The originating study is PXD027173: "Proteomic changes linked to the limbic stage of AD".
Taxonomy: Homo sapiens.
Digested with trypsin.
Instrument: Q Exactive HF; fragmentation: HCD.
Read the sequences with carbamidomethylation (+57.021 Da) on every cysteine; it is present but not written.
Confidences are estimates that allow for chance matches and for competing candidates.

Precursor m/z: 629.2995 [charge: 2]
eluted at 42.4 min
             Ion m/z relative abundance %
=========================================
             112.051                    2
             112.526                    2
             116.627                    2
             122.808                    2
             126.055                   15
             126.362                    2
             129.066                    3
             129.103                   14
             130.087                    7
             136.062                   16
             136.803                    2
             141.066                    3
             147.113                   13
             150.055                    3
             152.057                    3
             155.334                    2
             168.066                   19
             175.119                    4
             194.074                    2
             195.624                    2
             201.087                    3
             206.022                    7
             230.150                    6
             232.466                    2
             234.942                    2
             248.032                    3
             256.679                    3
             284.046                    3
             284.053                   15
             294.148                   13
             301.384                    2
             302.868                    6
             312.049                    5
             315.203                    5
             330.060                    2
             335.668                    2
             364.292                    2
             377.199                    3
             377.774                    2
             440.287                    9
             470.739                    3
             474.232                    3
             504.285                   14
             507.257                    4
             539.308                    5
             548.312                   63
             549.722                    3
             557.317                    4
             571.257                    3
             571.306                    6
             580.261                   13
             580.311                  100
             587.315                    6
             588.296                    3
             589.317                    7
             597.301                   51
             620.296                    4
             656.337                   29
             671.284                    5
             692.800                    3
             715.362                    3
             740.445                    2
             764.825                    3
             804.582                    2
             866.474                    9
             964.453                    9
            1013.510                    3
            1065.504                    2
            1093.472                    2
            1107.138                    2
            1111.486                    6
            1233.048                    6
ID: STERLS[Phospho]PLM[Oxidation]K, probability 99%
Molecular formula: C49H89N14O20PS
Theoretical neutral mass: 1256.5836 Da
Error: +0.7 ppm
Intensity explained: 53%
Bond coverage: 6 of 9
Organism: Homo sapiens
Observed mass: 1256.584 Da
Marked peaks:
129.103	y1-H2O
130.087	y1-NH3
147.113	y1
230.150	y2-CH4SO
294.148	y2
377.199	b7-H3PO4(2+)
440.287	y4-CH4SO
470.739	y7(2+)
474.232	b4
504.285	y4
507.257	b9-H3PO4(2+)
580.311	parent-H3PO4(2+)
587.315	b5
597.301	parent-CH4SO(2+)
620.296	parent-H2O(2+)
656.337	b6-H3PO4
671.284	y5
866.474	b8-H3PO4
964.453	b8
1013.510	b9-H3PO4
1093.472	b9-H2O
1111.486	b9